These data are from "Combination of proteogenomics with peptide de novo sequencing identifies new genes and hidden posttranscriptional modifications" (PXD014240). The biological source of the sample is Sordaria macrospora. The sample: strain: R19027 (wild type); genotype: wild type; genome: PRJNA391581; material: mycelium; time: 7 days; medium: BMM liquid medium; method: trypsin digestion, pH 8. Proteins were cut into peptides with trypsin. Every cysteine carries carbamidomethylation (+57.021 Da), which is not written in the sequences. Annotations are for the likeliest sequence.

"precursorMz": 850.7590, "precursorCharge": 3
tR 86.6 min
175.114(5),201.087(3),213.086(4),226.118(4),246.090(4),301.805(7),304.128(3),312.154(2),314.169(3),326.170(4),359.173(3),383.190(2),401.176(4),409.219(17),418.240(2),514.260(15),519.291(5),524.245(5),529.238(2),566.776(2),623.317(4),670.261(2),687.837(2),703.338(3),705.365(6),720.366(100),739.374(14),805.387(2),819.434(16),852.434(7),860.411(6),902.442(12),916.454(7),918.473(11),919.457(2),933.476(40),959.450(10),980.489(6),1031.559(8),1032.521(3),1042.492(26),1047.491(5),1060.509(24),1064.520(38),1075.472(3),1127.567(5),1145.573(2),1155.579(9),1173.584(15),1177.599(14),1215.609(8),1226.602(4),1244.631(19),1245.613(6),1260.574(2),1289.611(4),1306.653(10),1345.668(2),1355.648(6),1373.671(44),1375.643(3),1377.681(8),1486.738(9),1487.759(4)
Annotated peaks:
- y3, 409.219
- y4, 524.245
- y5, 623.317
- y6, 720.366
- y7, 819.434
- y8, 933.476
- y9, 1064.520
- y10, 1177.599
- y11, 1306.653
- y12, 1377.681
- b3, 401.176
- b4, 514.260
- b7, 739.374
- b8, 902.442
- b9, 959.450
- b10, 1060.509
- b11, 1173.584
- b12, 1244.631
- b13, 1373.671
- b14, 1486.738
- y6-NH3, 703.338
- y8-NH3, 916.454
- y9-NH3, 1047.491
- y11-NH3, 1289.611
- b10-H2O, 1042.492
- b11-H2O, 1155.579
- b12-H2O, 1226.602
- b13-H2O, 1355.648
- a13, 1345.668
- int. AE, 201.087
- int. PGA, 226.118
- int. MN, 246.090
- int. PVD, 312.154
- int. LAE, 314.169
- int. DIP, 326.170
- int. LMN, 359.173
- int. DIPG, 383.190
Best hit: ERDIPGAYGTLAELMNVPVDAYR - 99%
Molecular formula: C112H176N30O36S
Calculated mass: 2549.2584 Da
Precursor error: -1.3 ppm
Intensity explained: 81%
Bonds covered: 16 of 22
Protein: Structural maintenance of chromosomes protein (SMACR_01999, A0A8S8ZS30)
Residues: 518-540
Order taken from the database: E1-D3, P5-A7, A21-R23